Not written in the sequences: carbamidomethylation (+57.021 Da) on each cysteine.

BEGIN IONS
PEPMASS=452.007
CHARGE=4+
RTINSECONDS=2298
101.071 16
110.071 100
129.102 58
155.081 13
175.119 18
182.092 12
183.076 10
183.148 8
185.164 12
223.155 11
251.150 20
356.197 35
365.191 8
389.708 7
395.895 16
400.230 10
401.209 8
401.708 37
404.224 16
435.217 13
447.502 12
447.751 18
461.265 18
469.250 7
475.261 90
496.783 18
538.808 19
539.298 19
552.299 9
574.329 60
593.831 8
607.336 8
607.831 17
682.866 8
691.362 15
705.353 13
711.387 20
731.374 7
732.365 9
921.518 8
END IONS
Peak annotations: y1 +R at 175.12; y3 +QT at 404.22; y4 +A at 475.26; y5 +V at 574.33; y6 +H at 711.39; y6^2+ at 356.20; y8 +PL at 921.52; y8^2+ at 461.27; y9^2+ +A at 496.78; y12^2+ +DKE at 682.87; y10-H2O^2+ at 552.30; b2-H2O at 182.09; b2-NH3 at 183.08; b10-H2O^2+ at 538.81; b10-NH3^2+ at 539.30; b11-H2O^2+ at 607.34; b11-NH3^2+ at 607.83; a1 at 101.07; precursor-H2O^4+ at 447.50; precursor-NH3^4+ at 447.75; internal LH-CO at 223.16; internal LH at 251.15; imm(H) at 110.07
Putative peptide: QAIKDKEAPLHVAQTR
Estimated confidence: almost certain
Modifications: none
Theoretical neutral mass: 1803.9955 Da
Intensity explained: 69%
Cleavages seen: 8 of 15
Source protein: Tektin-4 (TEKT4, Q8WW24)
Stretches of unproven order: Q1-K4, D5-E7, P9-L10, Q14-T15

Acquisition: The sample was taken from Homo sapiens. Conditions of this sample: material: ejaculated spermatozoa. Digested with trypsin. Fragmentation | HCD.